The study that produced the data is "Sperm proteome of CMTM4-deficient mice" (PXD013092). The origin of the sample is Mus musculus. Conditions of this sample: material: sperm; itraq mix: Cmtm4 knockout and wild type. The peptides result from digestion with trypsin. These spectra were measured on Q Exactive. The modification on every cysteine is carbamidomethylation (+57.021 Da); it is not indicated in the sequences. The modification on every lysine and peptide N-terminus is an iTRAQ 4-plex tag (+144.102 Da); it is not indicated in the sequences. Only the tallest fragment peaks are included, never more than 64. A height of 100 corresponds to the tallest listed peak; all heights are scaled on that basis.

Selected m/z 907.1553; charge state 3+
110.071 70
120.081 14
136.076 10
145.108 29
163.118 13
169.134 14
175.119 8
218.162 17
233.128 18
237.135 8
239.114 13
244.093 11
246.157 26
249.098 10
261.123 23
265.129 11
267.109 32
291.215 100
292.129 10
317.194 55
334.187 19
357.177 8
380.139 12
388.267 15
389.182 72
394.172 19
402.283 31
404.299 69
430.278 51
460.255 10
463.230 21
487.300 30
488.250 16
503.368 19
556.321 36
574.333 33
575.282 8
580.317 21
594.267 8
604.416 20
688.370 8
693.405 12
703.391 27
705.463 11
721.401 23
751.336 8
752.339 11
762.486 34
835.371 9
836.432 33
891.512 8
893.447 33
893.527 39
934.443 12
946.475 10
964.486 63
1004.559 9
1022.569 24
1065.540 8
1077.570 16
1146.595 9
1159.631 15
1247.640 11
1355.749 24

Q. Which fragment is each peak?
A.
110.071,Imm-H
120.081,Imm-F
145.108,cleaved tag
218.162,a1+
237.135,internal-VH
239.114,internal-HE-CO
244.093,internal-N(deam)GA
246.157,b1+
249.098,internal-HE-H2O
267.109,internal-HE
291.215,y1+
292.129,internal-GSF
317.194,b2+
334.187,internal-PVH
357.177,internal-N(deam)GAL
402.283,a3+
404.299,y2+
430.278,b3+
463.230,internal-PVHE
487.300,b4+
503.368,y3+
556.321,b5-H2O+
574.333,b5+
580.317,y9++
594.267,internal-PVHEM
604.416,y4+
693.405,a6+
703.391,b6-H2O+
705.463,y5+
721.401,b6+
762.486,y6+
836.432,b7+
893.447,b8+
893.527,y7+
946.475,b9-H2O+
964.486,b9+
1004.559,y8-H2O+
1022.569,y8+
1077.570,b10+
1146.595,b11-H2O+
1159.631,y9+
1247.640,b12-H2O+
1355.749,y11+

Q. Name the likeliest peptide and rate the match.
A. TAIGSFN(deam)GALSTVPVHEMGTTVIK
Probability: 99%

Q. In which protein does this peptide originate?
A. Acetyl-CoA acetyltransferase, cytosolic (Acat2, Q8CAY6), residues 16 to 39 (other genes whose proteins hold it: 1).

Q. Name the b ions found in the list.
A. b1, b2, b3, b4, b5, b6, b7, b8, b9 and b10.

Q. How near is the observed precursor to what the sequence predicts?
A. The computed m/z is 907.1575; the error is therefore -2.4 ppm.

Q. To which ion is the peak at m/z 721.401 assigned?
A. What appears at m/z 721.401 is b6+, namely the first 6 residues (TAIGSF), charge 1+.